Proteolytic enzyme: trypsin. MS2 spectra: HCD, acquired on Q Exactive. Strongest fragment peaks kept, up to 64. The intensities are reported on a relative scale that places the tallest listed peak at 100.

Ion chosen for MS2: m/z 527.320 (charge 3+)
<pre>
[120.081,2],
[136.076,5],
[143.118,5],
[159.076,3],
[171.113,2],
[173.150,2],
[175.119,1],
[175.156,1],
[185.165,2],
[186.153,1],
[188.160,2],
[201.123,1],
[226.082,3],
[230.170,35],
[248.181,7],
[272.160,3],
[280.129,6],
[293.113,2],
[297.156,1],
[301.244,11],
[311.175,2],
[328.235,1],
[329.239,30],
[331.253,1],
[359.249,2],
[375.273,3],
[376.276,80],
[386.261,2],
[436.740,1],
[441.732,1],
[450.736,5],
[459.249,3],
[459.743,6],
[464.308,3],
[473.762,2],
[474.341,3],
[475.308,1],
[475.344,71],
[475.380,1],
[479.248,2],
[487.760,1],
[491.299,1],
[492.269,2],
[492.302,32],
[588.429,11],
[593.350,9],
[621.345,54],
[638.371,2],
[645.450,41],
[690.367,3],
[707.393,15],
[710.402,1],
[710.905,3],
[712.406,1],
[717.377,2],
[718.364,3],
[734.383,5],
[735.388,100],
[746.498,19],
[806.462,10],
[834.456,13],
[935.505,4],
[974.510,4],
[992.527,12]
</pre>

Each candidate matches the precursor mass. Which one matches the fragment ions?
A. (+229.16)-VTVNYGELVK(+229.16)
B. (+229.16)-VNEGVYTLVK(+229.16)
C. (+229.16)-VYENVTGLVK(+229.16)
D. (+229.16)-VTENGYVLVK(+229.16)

C. Matched b and y ions per candidate: 6 for A, 5 for B, 12 for C and 5 for D.

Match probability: 99%
Identified fragments: 136.076 (imm. Y) | 143.118 (int. GL-CO) | 159.076 (int. TG) | 171.113 (int. GL) | 201.123 (int. VT) | 230.170 (tag ion) | 272.160 (int. TGL) | 293.113 (int. YE) | 301.244 (a1+) | 329.239 (b1+) | 359.249 (y1-NH3+) | 376.276 (y1+) | 464.308 (a2+) | 475.344 (y2+) | 492.302 (b2+) | 588.429 (y3+) | 593.350 (a3+) | 621.345 (b3+) | 645.450 (y4+) | 707.393 (a4+) | 717.377 (b4-H2O+) | 718.364 (b4-NH3+) | 735.388 (b4+) | 746.498 (y5+) | 806.462 (a5+) | 834.456 (b5+) | 935.505 (b6+) | 974.510 (b7-H2O+) | 992.527 (b7+)